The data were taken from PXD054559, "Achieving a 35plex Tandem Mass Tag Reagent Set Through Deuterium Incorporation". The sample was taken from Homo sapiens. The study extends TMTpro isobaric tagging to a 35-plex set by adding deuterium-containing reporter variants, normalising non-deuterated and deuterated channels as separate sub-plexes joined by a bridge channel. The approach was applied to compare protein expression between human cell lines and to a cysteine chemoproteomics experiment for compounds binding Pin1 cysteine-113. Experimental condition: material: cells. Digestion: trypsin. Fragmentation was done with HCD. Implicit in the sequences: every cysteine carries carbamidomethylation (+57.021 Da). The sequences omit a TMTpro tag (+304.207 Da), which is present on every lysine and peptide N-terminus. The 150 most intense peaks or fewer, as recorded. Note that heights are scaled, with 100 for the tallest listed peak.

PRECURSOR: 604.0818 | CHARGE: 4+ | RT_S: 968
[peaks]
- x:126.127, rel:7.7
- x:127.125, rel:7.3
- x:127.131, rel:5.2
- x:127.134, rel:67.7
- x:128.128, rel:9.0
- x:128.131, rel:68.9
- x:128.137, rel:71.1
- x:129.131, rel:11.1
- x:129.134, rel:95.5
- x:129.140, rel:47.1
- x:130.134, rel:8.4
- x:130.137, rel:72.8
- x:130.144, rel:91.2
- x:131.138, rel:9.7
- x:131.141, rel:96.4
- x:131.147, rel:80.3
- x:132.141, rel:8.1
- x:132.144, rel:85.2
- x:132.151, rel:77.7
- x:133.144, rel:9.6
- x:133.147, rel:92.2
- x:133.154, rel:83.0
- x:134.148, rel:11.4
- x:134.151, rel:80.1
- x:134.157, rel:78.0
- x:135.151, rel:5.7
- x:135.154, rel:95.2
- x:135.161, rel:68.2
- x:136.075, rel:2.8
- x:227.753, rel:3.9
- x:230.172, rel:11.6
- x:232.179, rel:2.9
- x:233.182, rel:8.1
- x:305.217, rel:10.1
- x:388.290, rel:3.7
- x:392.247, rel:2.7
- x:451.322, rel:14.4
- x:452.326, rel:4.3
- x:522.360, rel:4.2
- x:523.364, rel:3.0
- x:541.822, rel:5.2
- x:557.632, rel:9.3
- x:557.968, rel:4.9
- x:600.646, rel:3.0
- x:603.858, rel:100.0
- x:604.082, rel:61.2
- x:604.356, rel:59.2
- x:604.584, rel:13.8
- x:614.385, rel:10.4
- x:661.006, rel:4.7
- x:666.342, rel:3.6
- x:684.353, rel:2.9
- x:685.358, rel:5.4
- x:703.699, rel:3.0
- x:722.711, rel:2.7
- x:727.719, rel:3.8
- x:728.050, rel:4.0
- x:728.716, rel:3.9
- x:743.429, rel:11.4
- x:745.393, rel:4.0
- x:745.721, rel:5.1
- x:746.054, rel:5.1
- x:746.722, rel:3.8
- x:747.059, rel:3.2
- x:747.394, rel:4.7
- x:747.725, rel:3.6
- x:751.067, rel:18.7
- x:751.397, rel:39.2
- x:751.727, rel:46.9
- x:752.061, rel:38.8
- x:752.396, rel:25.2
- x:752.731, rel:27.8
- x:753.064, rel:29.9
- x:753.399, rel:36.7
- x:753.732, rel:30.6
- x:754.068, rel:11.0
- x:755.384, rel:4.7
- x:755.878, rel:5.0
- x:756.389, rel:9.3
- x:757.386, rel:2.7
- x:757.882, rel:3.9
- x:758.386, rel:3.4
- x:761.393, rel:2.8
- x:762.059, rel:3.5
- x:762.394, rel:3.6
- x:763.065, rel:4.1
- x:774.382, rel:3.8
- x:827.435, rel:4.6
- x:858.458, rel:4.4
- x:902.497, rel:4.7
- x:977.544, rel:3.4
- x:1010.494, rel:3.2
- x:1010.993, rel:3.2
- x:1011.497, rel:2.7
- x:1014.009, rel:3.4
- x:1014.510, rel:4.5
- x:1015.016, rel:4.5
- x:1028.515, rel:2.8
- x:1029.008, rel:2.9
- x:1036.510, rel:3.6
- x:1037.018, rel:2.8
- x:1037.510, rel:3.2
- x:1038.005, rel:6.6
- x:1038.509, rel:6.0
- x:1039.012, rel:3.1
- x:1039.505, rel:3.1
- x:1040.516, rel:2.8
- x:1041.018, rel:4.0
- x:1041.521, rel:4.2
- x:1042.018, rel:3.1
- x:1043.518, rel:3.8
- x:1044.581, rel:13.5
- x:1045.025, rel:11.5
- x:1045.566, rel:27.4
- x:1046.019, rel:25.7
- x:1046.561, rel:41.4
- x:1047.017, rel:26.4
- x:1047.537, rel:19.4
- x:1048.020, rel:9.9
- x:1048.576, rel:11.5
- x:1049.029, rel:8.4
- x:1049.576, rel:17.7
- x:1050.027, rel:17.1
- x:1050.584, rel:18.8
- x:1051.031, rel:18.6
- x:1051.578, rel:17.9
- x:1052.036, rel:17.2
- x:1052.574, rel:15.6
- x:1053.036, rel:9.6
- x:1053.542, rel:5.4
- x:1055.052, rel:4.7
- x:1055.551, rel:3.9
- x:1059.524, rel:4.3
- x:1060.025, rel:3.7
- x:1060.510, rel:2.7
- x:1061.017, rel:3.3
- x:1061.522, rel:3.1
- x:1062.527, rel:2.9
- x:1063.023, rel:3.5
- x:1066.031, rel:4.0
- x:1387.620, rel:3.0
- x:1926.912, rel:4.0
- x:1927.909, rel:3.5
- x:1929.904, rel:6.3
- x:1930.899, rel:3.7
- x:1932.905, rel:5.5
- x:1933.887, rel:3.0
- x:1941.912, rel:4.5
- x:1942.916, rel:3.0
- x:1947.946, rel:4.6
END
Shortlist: {"KESETSREDEYK": 0.90}
Mods: only the fixed ones
Chemical formula: C85[13C]21H172N20[15N]6O36
Precursor error: +1.1 ppm
Share of listed intensity explained: 59%
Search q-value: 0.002
Peak labels: 126.127 is reporter ion, 127.125 is reporter ion, 127.131 is reporter ion, 127.134 is reporter ion, 128.128 is reporter ion, 128.131 is reporter ion, 128.137 is reporter ion, 129.131 is reporter ion, 129.134 is reporter ion, 129.140 is reporter ion, 130.134 is reporter ion, 130.137 is reporter ion, 130.144 is reporter ion, 131.138 is reporter ion, 131.141 is reporter ion, 131.147 is reporter ion, 132.141 is reporter ion, 132.144 is reporter ion, 132.151 is reporter ion, 133.144 is reporter ion, 133.147 is reporter ion, 133.154 is reporter ion, 134.148 is reporter ion, 134.151 is reporter ion, 134.157 is reporter ion, 135.151 is reporter ion, 135.154 is reporter ion, 135.161 is reporter ion, 136.075 is immonium Y, 305.217 is tag ion, 451.322 is y1, 452.326 is y1 13C, 541.822 is b4++, 557.632 is b9+++, 557.968 is b9+++ 13C, 600.646 is b10+++, 604.082 is prec++++, 614.385 is y2, 666.342 is y8++, 743.429 is y3, 774.382 is y10++, 827.435 is b9-NH3++, 858.458 is y4